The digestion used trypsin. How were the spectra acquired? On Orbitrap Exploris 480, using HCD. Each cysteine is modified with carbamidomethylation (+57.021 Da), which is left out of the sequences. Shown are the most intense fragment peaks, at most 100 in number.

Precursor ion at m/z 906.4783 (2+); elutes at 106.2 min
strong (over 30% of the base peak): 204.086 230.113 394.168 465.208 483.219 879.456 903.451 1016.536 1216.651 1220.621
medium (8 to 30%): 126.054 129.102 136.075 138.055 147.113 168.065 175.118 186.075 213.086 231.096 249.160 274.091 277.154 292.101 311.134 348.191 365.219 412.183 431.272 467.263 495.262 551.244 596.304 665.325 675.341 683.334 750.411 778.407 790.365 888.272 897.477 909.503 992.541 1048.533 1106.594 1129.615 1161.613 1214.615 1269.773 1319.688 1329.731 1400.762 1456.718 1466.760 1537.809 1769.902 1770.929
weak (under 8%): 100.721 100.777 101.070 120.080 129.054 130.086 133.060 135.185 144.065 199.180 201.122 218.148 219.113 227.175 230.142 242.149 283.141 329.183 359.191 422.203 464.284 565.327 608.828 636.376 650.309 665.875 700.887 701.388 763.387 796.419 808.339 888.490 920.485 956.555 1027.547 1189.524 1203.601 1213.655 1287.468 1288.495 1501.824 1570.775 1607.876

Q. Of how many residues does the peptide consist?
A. It has 18 residues.

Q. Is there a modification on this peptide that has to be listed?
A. Yes. To report: cyclisation to pyroglutamate on the N-terminus.

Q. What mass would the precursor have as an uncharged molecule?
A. 1810.942 Da, found by subtracting 1.00728 from the m/z and multiplying the difference by 2.

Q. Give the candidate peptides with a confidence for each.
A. (pyro)-QGAATAISLLLDEDAGKR
Match probability: 99%
Competing matches: none close

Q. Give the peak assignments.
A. 101.070: Imm-Q, 175.118: y1, 199.180: internal LL-CO, 201.122: internal IS, 227.175: internal LL, 283.141: a4, 311.134: b4, 394.168: b5-H2O, 412.183: b5, 431.272: y4, 465.208: b6-H2O, 483.219: b6, 596.304: b7, 608.828: y11 2+, 665.325: b8-H2O, 675.341: y6, 683.334: b8, 700.887: y13 2+, 701.388: y13 2+ isotope, 778.407: b9-H2O, 790.365: y7, 796.419: b9, 897.477: parent-H2O 2+, 903.451: y8, 909.503: b10, 1016.536: y9, 1129.615: y10, 1216.651: y11, 1329.731: y12, 1400.762: y13, 1501.824: y14

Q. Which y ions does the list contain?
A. y1, y4, y6, y7, y8, y9, y10, y11, y12, y13 and y14.